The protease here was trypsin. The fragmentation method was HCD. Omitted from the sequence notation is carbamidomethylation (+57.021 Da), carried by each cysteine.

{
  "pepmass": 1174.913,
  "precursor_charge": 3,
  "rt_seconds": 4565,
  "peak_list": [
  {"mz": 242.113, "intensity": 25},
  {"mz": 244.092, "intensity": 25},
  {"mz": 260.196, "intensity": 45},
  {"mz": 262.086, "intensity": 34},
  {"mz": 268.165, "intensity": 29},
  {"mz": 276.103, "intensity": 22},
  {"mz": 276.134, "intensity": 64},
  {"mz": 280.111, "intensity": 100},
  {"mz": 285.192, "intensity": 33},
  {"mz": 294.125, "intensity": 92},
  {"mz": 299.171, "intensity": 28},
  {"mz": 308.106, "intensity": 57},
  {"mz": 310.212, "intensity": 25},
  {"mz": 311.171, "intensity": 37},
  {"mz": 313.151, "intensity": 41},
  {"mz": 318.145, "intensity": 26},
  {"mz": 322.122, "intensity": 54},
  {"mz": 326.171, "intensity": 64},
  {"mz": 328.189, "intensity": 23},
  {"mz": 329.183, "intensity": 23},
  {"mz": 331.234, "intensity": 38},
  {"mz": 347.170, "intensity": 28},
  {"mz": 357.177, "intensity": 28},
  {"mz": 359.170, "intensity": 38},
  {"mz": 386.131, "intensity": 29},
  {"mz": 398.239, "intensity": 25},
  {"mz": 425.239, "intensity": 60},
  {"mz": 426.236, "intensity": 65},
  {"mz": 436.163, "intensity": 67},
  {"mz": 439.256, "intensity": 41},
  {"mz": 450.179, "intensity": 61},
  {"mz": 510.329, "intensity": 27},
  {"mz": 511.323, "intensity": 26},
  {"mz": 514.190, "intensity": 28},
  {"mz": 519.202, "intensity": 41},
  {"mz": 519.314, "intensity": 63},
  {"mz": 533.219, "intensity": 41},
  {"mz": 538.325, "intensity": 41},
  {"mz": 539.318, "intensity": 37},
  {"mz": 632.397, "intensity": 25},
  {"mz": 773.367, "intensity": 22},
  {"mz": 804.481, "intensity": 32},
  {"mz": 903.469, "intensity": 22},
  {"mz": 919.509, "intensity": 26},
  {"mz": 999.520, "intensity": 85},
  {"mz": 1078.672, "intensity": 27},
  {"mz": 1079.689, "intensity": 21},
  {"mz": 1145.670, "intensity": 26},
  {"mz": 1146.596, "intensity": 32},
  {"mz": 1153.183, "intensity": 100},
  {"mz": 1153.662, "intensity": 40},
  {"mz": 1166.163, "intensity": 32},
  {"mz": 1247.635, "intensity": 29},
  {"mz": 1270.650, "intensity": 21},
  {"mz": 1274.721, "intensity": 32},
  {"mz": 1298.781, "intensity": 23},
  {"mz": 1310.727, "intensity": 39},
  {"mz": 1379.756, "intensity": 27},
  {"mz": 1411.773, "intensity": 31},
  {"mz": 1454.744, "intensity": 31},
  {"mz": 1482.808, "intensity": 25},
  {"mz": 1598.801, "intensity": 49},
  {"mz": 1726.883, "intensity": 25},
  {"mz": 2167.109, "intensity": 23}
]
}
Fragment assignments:
260.196 → y_2
331.234 → y_3
519.314 → y_5
632.397 → y_6
804.481 → y_8
919.509 → y_9
1145.670 → y_11
1274.721 → y_12
1411.773 → y_13
1482.808 → y_14
1726.883 → y_16
2167.109 → y_20
308.106 → b_2
436.163 → b_3
519.202 → b_4-H2O
280.111 → a_2
299.171 → int(QAV)
347.170 → int(FQA)
357.177 → int(NLE)
398.239 → int(QAVV)
Top hit: CFQTITCFQAVVNNLEDAHELIDTAISTALK
ID confidence: 90%
Modifications: only the fixed ones
Chemical formula: C153H244N40O51S2
Share of listed intensity explained: 31%
Bonds covered: 14 of 30
Stretches of unproven order: C1-F2, T4-V11, V12-L15, E16-D17, T24-A25, S27-T28, L30-K31